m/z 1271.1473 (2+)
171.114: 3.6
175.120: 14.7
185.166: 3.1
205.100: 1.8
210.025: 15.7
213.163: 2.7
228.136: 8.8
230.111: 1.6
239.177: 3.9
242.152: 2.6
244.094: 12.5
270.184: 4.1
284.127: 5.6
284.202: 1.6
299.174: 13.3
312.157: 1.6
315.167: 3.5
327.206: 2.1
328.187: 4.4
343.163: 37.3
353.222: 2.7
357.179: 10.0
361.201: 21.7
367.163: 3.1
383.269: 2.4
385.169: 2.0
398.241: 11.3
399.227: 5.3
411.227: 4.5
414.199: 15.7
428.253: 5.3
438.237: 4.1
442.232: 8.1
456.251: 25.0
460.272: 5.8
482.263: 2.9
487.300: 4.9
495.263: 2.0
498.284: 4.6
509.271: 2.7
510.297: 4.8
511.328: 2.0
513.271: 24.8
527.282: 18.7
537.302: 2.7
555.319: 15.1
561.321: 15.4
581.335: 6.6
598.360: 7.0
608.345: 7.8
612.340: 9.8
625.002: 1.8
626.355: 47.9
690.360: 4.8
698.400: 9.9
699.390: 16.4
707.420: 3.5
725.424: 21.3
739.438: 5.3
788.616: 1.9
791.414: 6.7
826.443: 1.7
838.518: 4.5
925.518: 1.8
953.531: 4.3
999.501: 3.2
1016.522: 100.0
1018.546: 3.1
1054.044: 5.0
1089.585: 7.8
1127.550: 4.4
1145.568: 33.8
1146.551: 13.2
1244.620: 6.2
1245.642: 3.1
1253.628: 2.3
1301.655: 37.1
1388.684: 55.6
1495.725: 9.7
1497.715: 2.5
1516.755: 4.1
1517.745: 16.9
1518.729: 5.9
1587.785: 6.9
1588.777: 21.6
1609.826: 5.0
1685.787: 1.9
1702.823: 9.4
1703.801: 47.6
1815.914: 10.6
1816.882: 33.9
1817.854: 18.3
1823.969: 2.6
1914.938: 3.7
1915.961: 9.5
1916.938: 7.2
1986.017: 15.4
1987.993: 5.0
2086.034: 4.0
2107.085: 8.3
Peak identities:
ion	m/z
int(AV)	171.114
y1	175.120
a2	185.166
b2	213.163
int(GAV)	228.136
int(AVA)	242.152
int(DGA)	244.094
int(VAV)	270.184
int(GAVA)	299.174
b3	328.187
int(DGAV)	343.163
int(LDGA)	357.179
y2	361.201
int(VAVL)	383.269
int(AVLD)	399.227
a5	428.253
b5-H2O	438.237
b5	456.251
y3	460.272
b6-H2O	537.302
b6	555.319
y4	561.321
a7	598.360
b7-H2O	608.345
b7	626.355
y5	690.360
b8-H2O	707.420
b8	725.424
y6	791.414
b9	838.518
b10	953.531
y8-NH3	999.501
y8	1016.522
y9-H2O	1127.550
y9	1145.568
y10	1244.620
y11	1301.655
y12	1388.684
y13	1517.745
y14	1588.777
y15-H2O	1685.787
y15	1703.801
y16	1816.882
y17	1915.961
y19	2086.034
Match: VLDGAVAVLDAQ[+0.9840]SGVEPQTETVWR, high
PTMs: deamidation on Q12
Theoretical neutral mass: 2540.2758 Da
Precursor error: +1.7 ppm
Explained intensity: 66%
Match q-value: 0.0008
Protein: Elongation factor G (fusA, P80868)
Position in protein: 98-121
Organism: Bacillus subtilis
Observed mass: 2540.280 Da
Residues the ladder does not order: V1-L2, G4-A5, P17-Q18

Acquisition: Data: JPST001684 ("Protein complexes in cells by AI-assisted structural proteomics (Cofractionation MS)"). organism=Bacillus subtilis subsp. subtilis str. 168. Protease: trypsin. What were the spectra measured on? Q Exactive.